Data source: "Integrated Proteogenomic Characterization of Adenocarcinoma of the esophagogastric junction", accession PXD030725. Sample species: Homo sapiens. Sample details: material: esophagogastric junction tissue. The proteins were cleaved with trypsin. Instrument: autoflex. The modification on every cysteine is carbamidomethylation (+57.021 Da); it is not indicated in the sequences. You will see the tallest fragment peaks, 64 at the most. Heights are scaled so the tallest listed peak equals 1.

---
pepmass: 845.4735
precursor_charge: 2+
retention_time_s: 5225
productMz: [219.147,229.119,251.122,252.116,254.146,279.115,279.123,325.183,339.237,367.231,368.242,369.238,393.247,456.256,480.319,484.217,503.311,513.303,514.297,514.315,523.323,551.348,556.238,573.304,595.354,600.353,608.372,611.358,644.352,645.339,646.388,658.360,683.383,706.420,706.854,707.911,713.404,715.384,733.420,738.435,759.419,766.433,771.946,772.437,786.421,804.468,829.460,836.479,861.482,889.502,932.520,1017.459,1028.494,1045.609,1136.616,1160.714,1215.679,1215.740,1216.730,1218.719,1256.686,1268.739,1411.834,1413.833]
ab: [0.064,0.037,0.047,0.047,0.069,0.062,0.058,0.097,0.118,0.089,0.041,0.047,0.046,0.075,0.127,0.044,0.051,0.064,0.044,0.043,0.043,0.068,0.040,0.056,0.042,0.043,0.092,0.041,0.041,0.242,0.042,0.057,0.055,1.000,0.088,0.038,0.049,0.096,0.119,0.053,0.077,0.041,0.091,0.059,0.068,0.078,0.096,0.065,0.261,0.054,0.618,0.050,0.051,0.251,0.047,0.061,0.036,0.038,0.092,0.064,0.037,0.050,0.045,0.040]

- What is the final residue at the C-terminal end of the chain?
  That is lysine (K).

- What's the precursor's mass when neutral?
  Using (m/z − 1.00728) × 2, the mass is 1688.932 Da.

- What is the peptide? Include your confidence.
  - FMPVGLIAGASLLMAAK | confident

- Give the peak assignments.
  y6 646.388
y7 733.420
y8 804.468
y9 861.482
y10 932.520
y11 1045.609
y13^2+ 608.372
y15 1411.834
y15^2+ 706.420
y16^2+ 771.946
b2 279.115
b6 645.339
b8 829.460
y11-H2O^2+ 514.297
a2 251.122
prec-H2O^2+ 836.479
internal PVG 254.146
internal PVGL 367.231
internal PVGLI 480.319

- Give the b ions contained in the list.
  b2, b6 and b8.

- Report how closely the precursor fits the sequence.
  theoretical_mz=845.4752; error=-2.0 ppm.

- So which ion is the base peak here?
  m/z 706.420 is y15^2+: the last 15 residues (PVGLIAGASLLMAAK), charge 2+.